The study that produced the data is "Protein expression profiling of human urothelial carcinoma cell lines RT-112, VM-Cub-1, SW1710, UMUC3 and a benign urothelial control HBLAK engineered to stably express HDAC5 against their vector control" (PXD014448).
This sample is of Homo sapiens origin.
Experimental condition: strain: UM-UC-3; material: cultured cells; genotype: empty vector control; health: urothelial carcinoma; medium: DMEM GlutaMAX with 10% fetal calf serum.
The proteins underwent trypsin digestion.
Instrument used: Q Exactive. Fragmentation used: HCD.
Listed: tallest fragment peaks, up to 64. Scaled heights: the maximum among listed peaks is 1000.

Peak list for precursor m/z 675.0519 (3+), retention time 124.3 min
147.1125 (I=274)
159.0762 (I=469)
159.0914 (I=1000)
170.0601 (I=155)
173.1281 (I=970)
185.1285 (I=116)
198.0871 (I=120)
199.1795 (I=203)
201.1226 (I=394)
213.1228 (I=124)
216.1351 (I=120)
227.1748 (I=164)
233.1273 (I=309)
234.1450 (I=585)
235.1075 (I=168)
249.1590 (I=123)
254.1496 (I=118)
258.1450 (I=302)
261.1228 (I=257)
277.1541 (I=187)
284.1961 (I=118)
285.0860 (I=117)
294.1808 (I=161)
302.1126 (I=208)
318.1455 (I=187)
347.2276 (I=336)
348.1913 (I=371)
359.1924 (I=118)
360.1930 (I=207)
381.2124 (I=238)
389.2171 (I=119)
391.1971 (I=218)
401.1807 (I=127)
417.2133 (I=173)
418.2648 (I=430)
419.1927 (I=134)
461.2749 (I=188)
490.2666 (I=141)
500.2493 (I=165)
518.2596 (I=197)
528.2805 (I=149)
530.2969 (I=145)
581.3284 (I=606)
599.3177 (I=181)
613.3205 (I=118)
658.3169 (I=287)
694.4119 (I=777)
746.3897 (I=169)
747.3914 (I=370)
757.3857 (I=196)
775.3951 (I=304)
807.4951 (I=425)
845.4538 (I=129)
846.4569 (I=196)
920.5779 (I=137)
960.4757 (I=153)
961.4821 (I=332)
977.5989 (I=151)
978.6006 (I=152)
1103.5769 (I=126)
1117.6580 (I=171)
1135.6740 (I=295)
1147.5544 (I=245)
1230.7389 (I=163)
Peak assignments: 147.1125 y1+; 234.1450 y2+; 347.2276 y3+; 418.2648 y4+; 581.3284 y5+; 694.4119 y6+; 807.4951 y7+; 920.5779 y8+; 977.5989 y9+; 1135.6740 y11+; 159.0762 b2+; 258.1450 b3+; 359.1924 b4+; 775.3951 b8+; 1103.5769 b12+; 216.1351 y2-H2O+; 201.1226 y4-NH3++; 1117.6580 y11-H2O+; 1230.7389 y12-H2O+; 658.3169 b7-H2O+; 757.3857 b8-H2O+; 185.1285 internal-AL; 199.1795 internal-LI-CO; 227.1748 internal-LI; 233.1273 internal-PY-CO; 235.1075 internal-YA; 249.1590 internal-LY-CO; 261.1228 internal-PY; 277.1541 internal-LY; 284.1961 internal-GLI; 318.1455 internal-GPY; 348.1913 internal-LYA; 360.1930 internal-PYV; 417.2133 internal-GPYV; 419.1927 internal-TGPY; 461.2749 internal-ILYA; 530.2969 internal-PYVLG; 978.6006 y9+ 13C
Sequences that fit: {"TGVTGPYVLGTGLILYALSK": "99%"}
Mods: none
Precursor error: -3.1 ppm
Bonds covered: 14 of 19
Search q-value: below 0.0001
Protein match: ATP synthase peripheral stalk subunit b, mitochondrial (ATP5PB, P24539)
Precursor neutral mass: 2022.134 Da